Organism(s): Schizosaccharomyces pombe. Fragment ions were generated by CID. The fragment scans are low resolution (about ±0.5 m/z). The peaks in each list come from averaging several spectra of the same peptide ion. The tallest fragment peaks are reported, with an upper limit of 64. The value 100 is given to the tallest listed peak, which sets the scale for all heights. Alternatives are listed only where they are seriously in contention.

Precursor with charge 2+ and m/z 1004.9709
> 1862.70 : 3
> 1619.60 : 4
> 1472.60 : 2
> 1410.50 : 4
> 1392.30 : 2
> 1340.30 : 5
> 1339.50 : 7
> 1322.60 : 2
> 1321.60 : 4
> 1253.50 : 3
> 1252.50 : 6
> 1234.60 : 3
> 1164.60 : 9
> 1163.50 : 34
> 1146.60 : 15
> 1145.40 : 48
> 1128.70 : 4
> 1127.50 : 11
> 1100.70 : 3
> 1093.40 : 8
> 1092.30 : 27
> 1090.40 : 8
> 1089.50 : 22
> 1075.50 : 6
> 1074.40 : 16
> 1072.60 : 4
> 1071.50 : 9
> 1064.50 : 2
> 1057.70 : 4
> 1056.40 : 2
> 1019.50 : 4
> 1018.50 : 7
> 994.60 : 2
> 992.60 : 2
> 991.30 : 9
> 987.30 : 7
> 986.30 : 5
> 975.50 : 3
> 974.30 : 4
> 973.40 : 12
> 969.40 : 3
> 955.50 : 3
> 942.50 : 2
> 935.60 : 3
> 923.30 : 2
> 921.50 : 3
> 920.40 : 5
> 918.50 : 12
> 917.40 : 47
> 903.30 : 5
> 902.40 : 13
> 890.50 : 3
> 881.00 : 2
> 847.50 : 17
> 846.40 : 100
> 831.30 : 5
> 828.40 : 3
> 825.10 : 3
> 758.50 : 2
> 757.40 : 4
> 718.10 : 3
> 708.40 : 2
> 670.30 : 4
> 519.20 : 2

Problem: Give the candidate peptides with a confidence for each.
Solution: {"DDLAALASYATAPTEENEK": "99%"}

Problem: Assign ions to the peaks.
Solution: y4 (519.20), b7 (670.30), b8 (757.40), b8 isotope (758.50), y7-H2O (828.40), y7 (846.40), y7 isotope (847.50), b9-H2O (902.40), b9-H2O isotope (903.30), y8 (917.40), y8 isotope (918.50), b9 (920.40), b9 isotope (921.50), b10-H2O (973.40), b10-H2O isotope (974.30), b10 (991.30), y9 (1018.50), y9 isotope (1019.50), a11 (1064.50), y10-H2O (1071.50), y10-H2O isotope (1072.60), b11-H2O (1074.40), y10 (1089.50), y10 isotope (1090.40), b11 (1092.30), b11 isotope (1093.40), b12-H2O (1145.40), b12-H2O isotope (1146.60), b12 (1163.50), b12 isotope (1164.60), y11-H2O (1234.60), y11 (1252.50), y11 isotope (1253.50), y12-H2O (1321.60), y12 (1339.50), y12 isotope (1340.30), y13 (1410.50), b15-H2O (1472.60), b16 (1619.60), b18 (1862.70)